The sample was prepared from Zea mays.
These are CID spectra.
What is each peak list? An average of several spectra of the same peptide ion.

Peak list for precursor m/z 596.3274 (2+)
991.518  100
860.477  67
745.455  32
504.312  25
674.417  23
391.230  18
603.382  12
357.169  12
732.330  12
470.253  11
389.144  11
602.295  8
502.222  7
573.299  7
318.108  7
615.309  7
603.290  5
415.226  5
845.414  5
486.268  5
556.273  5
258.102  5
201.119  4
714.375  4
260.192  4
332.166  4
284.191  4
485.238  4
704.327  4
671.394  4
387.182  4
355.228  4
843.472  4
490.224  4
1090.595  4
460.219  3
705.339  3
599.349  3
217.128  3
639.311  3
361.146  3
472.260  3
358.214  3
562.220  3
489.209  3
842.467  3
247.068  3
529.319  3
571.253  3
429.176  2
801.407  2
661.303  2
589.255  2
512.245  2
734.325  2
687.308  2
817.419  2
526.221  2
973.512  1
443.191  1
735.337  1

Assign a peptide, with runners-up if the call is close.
{"TVMDAAVLMLK": "99%"}

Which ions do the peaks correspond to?
b2 201.119; int MD 247.068; int DAA 258.102; y2 260.192; int AVL 284.191; int MDA 318.108; b3 332.166; int AAVL 355.228; int DAAV 357.169; int LML 358.214; int MDAA 389.144; y3 391.230; int AVLM 415.226; b4-18 429.176; y4 504.312; b6-18 571.253; b6 589.255; y5 603.382; y6 674.417; y7 745.455; b8 801.407; y8-18 842.467; y8 860.477; y9-18 973.512; y9 991.518; y10 1090.595

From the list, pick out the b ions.
b2, b3, b6 and b8.

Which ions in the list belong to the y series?
y2, y3, y4, y5, y6, y7, y8, y9 and y10.

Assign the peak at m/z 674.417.
mz=674.417; ion=y6; description=the last 6 residues (AVLMLK), charge 1+